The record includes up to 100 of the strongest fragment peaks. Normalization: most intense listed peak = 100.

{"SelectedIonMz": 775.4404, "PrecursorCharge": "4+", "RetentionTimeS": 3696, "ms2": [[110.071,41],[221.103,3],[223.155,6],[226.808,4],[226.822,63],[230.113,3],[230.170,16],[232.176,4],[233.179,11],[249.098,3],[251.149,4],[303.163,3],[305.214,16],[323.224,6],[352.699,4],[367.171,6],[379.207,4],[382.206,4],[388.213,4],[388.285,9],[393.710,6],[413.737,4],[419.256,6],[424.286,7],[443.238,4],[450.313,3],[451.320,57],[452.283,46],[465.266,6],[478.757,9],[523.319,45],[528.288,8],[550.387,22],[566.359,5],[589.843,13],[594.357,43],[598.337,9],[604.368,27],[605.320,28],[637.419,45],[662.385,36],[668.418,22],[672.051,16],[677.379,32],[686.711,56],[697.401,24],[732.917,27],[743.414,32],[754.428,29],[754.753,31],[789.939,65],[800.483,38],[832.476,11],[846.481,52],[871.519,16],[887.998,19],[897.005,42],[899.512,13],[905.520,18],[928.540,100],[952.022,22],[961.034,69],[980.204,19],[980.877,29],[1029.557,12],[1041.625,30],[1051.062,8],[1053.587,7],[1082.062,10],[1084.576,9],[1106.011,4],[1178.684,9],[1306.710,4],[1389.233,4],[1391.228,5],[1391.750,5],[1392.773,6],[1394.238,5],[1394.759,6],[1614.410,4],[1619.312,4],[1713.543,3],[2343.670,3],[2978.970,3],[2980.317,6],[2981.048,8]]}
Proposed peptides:
#1 (+304.21)-NADVAK(+304.21)GEAGGITQHIGAYSVK(+304.21) 0.99
PTMs: a TMTpro tag on the N-terminus, a TMTpro tag on K6 and a TMTpro tag on K22 | Calculated mass: 3097.7342 Da | Explained intensity: 56% | Cleavages seen: 16 of 21 | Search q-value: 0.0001 | Taxon: Bdellovibrio bacteriovorus | Observed mass: 3097.732 Da | Order taken from the database: A2-D3, V4-K6, G7-E8
Matched peaks:
| m/z | ion |
|---|---|
| 928.540 | y6 |
| 961.034 | b14++ |
| 789.939 | b11++ |
| 451.320 | y1 |
| 686.711 | b15+++ |
| 846.481 | b12++ |
| 637.419 | y3 |
| 897.005 | b13++ |
| 110.071 | H immonium |
| 800.483 | y4 |
| 743.414 | b17+++ |
| 1041.625 | y7 |
| 605.320 | b3 |
| 732.917 | b9++ |
| 604.368 | b6++ |
| 697.401 | b8++ |
| 952.022 | b14-H2O++ |
| 550.387 | y2 |
| 887.998 | b13-H2O++ |
| 871.519 | y5 |
| 305.214 | tag ion |
| 589.843 | y8++ |
| 1029.557 | b15++ |
| 1178.684 | y8 |
| 419.256 | b1 |
| 367.171 | int TQH |
| 223.155 | int HI-CO |
| 379.207 | int QHI |
| 251.149 | int HI |
| 230.113 | int TQ |

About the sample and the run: The biological material was derived from Bdellovibrio bacteriovorus HD100. Conditions of this sample: strain: HD100 and K-12 MG1655; material: cell pellet; genotype: wild type; medium: Ca/HEPES buffer. Cleavage enzyme: trypsin. Run on Orbitrap Fusion Lumos.